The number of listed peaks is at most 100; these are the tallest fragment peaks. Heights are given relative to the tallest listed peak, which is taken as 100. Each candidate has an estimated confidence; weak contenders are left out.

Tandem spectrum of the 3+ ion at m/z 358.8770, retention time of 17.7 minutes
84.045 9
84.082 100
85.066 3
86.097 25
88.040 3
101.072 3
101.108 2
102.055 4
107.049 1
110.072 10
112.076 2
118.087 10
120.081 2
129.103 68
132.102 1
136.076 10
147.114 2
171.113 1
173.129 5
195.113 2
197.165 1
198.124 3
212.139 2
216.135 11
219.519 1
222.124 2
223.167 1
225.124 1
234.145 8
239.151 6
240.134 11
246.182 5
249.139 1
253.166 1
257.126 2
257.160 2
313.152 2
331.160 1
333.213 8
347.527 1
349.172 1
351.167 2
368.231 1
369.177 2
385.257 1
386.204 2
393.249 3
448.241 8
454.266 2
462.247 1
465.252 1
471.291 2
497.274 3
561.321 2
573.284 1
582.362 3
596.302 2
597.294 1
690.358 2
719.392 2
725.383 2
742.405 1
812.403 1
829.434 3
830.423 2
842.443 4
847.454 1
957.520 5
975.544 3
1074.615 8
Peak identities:
84.045  immonium E-H2O
84.082  immonium K-NH3
86.097  immonium L/I
88.040  immonium D
101.072  immonium Q
101.108  a1
102.055  immonium E
118.087  y1
120.081  b2-H2O^2
239.151  b2-H2O
240.134  b2-NH3
246.182  y2
249.139  b4-NH3^2
257.160  b2
313.152  DSK-H2O internal
331.160  DSK internal
333.213  y3
368.231  b3-NH3
385.257  b3
386.204  QKE internal
448.241  y4
465.252  y8-NH3^2
497.274  b4-NH3
561.321  y5
690.358  y6
725.383  b6-NH3
742.405  b6
812.403  b7-NH3
829.434  b7
957.520  b8
1074.615  precursor
Putative IDs:
  KQKELDSKV: very high, 99%
Calculated mass: 1073.6081 Da | Precursor error: +1.0 ppm | Intensity explained: 58% | From protein: Signal transducer and activator of transcription 1-alpha/beta (STAT1, P42224) | Residues: 138-146 | Order not shown by the fragments: K1-Q2

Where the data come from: Sample origin: Homo sapiens. Sample details: extract: MHC class I immunoprecipitated peptides. No digest: the peptides were measured without adding a protease. MS/MS acquired on orbitrap.